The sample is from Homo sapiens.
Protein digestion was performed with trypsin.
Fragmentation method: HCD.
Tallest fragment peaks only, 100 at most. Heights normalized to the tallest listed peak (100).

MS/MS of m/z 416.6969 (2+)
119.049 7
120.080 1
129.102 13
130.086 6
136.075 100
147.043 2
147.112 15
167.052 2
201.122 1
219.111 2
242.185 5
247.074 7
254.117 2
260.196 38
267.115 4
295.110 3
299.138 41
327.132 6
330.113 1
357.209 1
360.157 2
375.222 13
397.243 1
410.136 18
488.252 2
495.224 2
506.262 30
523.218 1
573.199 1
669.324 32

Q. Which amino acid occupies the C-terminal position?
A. Lysine, symbol K.

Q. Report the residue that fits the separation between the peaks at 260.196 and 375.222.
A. The residue mass of aspartate (D) is 115.027, which matches the gap of 115.026.

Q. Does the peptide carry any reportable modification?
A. No.

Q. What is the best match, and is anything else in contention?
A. YYMDLK - high

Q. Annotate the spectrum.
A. 136.075 [Imm-Y] | 299.138 [a2+] | 260.196 [y2+] | 669.324 [y5+] | 506.262 [y4+] | 410.136 [internal YMD] | 147.112 [y1+] | 129.102 [y1-H2O+] | 375.222 [y3+] | 247.074 [internal MD] | 130.086 [y1-NH3+] | 327.132 [b2+] | 242.185 [y2-H2O+] | 267.115 [internal YM-CO] | 295.110 [internal YM] | 360.157 [internal MDL] | 488.252 [y4-H2O+] | 523.218 [internal YMDL] | 357.209 [y3-H2O+] | 573.199 [b4+]

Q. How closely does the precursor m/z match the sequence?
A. That is an error of -5.3 ppm, since the calculated m/z is 416.6991.

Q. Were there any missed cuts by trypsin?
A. It has none.